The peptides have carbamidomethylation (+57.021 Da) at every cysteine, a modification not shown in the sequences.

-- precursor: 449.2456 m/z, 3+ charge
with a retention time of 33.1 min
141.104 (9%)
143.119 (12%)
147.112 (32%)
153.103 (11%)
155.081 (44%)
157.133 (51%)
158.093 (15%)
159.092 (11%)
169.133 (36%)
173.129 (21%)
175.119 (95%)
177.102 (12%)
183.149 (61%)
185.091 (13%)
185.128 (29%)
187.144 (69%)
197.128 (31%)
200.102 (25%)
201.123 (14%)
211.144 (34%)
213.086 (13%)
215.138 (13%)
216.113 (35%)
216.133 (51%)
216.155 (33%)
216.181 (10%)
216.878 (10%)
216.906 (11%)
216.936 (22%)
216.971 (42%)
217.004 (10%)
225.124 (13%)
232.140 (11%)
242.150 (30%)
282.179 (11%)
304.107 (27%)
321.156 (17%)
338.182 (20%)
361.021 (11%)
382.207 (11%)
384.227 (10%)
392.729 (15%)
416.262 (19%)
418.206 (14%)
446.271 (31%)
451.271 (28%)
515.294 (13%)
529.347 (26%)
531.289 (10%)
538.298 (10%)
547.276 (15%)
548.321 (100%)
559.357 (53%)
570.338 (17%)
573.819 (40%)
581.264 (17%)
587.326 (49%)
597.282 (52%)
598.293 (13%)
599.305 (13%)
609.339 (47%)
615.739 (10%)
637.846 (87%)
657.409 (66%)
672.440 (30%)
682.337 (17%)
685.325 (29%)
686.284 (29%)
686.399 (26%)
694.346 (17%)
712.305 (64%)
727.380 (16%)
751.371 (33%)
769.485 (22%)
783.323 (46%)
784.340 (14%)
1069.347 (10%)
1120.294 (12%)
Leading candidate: AGAAERELPLYR (secure)
Molecular formula: C59H96N18O18; Matched intensity: 24%; Cleavages seen: 9 of 11; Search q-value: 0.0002; Taxon: Bos taurus
Marked peaks: {"y4": 548.321, "y1": 175.119, "y11(2+)": 637.846, "y10(2+)": 609.339, "y9(2+)": 573.819, "b7": 685.325, "y3": 451.271, "b3": 200.102, "y2": 338.182, "y2-17": 321.156, "y1-17": 158.093, "y8(2+)": 538.298, "y4-17": 531.289}

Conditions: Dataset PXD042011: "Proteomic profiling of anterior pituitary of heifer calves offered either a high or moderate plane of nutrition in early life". The sample was sourced from Bos taurus. Conditions of this sample: material: anterior pituitary; time: 21 weeks of age. The proteins had been digested by trypsin. Instrument and fragmentation method: Q Exactive HF, HCD.